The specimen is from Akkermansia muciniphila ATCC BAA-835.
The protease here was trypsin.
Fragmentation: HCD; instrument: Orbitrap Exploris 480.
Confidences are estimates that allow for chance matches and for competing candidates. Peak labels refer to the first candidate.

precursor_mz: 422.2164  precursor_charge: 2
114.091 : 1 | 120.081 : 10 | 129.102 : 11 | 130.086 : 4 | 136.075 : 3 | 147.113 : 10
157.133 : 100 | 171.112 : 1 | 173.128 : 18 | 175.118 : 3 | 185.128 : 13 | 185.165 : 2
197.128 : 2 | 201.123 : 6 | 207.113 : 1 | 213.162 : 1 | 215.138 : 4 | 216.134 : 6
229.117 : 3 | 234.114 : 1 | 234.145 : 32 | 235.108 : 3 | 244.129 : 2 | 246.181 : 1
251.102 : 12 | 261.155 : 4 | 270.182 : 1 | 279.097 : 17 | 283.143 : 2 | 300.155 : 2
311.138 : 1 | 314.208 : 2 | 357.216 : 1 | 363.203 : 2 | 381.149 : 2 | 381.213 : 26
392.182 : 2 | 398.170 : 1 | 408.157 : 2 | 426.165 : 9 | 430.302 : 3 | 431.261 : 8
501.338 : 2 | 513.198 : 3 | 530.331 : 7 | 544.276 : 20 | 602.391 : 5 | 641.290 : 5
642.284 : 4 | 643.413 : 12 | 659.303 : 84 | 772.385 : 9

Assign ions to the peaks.
y1 (147.11), y2 (234.15), y3 (381.21), y4 (544.28), y5 (659.30), y6 (772.39), b2 (185.13), b3 (300.16), y1-H2O (129.10), y1-NH3 (130.09), y2-H2O (216.13), y3-H2O (363.20), y5-H2O (641.29), a2 (157.13), internal FS-CO (207.11), internal ID (229.12), internal FS (235.11), internal DY-CO (251.10), internal DY (279.10), internal YF-CO (283.14), internal YF (311.14), internal IDY (392.18), internal YFS (398.17), internal DYF (426.17), internal DYFS (513.20), imm F (120.08), imm Y (136.08)

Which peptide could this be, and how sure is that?
1. AIDYFSK - 99%
Probable co-eluting peptide: SIIVGLNK, 2+, precursor 422.27. Ions: b2 (201.12), y2 (261.16), b3 (314.21), y4 (431.26), y5 (530.33), y6 (643.41)